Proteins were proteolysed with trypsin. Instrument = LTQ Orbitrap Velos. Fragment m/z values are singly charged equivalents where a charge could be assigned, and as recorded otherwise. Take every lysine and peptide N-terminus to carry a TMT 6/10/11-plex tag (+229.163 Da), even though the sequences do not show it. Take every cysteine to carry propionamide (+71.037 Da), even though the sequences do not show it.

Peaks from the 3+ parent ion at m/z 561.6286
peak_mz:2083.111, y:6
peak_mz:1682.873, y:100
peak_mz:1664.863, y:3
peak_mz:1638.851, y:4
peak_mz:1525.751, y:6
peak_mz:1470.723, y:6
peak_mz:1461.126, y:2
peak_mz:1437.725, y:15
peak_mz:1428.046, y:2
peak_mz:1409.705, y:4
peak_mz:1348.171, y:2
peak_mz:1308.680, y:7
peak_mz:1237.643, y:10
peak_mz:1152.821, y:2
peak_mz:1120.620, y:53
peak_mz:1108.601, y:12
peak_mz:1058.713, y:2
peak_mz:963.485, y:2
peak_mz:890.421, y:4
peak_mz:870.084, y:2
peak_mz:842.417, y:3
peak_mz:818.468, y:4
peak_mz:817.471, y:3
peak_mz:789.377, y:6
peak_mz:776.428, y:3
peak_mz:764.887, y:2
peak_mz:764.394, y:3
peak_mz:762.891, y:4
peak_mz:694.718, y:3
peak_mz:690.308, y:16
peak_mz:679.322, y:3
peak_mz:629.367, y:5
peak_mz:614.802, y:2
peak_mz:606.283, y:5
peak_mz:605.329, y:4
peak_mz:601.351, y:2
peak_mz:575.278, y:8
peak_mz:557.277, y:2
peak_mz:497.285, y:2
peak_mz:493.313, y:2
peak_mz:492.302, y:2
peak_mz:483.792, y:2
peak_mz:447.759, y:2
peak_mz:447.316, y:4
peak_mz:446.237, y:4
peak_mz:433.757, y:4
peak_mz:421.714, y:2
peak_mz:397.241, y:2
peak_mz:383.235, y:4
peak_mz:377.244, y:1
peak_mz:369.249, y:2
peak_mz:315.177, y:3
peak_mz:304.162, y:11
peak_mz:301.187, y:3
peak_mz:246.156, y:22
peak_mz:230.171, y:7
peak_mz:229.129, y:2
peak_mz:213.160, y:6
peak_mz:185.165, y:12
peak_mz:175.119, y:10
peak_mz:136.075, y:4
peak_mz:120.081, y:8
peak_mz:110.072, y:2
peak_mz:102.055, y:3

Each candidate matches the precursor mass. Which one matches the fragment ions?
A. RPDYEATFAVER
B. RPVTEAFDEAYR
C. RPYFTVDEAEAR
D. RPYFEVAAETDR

Answer: C, RPYFTVDEAEAR. For the b and y ions, the match counts are 2 for A, 1 for B, 13 for C and 2 for D.

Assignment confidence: 99%
Assigned peaks: 102.055 [imm. E], 120.081 [imm. F], 136.075 [imm. Y], 175.119 [y1+], 229.129 [y2-NH3+], 230.171 [cleaved tag], 246.156 [y2+], 446.237 [y4+], 447.759 [b5++], 497.285 [b6++], 575.278 [y5+], 629.367 [b3-NH3+], 690.308 [y6+], 776.428 [b4-NH3+], 789.377 [y7+], 890.421 [y8+], 1108.601 [b7+], 1237.643 [b8+], 1308.680 [b9+], 1437.725 [b10+], 1682.873 [prec+]